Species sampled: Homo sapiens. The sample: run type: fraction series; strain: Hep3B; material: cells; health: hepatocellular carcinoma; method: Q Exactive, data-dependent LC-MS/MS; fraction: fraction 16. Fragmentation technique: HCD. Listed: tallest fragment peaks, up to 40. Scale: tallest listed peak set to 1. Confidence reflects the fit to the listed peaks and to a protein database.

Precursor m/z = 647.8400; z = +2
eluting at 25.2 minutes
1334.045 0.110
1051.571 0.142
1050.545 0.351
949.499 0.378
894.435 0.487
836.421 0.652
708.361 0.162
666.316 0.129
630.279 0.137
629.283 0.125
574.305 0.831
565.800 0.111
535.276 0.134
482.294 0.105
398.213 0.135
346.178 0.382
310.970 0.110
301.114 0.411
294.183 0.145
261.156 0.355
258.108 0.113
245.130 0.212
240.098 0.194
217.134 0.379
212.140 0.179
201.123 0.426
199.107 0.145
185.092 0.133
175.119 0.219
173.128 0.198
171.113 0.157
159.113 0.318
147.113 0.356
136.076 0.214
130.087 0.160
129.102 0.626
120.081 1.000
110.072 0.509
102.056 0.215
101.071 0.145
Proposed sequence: FPTLGIMHHNK
Certainty: 0.99
Modifications: none | Molecular formula: C59H91N17O14S | Bonds covered: 9 of 10 | Organism: Homo sapiens | Neutral mass: 1293.665 Da | Residues the ladder does not order: G5-I6
Peak labels:
110.072,imm. H
120.081,imm. F
129.102,y1-H2O
130.087,y1-NH3
147.113,y1
171.113,int(LG)
199.107,int(PT)
217.134,a2
245.130,b2
261.156,y2
346.178,b3
398.213,y3
535.276,y4
565.800,y10-NH3++
574.305,y10++
666.316,y5
836.421,y7
949.499,y8
1050.545,y9